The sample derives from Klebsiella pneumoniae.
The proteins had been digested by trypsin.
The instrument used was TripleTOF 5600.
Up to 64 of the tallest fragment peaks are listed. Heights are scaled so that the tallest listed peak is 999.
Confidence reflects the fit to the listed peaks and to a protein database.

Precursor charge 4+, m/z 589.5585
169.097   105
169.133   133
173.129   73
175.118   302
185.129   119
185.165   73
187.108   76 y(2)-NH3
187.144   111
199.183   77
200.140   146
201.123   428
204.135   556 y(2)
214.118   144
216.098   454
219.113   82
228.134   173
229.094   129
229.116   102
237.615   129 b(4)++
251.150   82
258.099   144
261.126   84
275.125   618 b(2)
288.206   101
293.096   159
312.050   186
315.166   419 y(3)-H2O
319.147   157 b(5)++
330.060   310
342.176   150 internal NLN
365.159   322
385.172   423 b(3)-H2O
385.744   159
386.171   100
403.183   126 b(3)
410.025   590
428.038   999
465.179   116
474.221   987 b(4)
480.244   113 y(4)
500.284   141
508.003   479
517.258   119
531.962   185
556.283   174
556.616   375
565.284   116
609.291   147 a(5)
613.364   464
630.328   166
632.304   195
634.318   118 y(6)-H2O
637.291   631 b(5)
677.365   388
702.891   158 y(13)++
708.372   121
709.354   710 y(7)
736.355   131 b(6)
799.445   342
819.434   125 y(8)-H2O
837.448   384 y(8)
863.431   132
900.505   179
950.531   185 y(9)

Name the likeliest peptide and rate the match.
1) HHQAYVTNLNNLIKGTAFEGK | near certain, 99%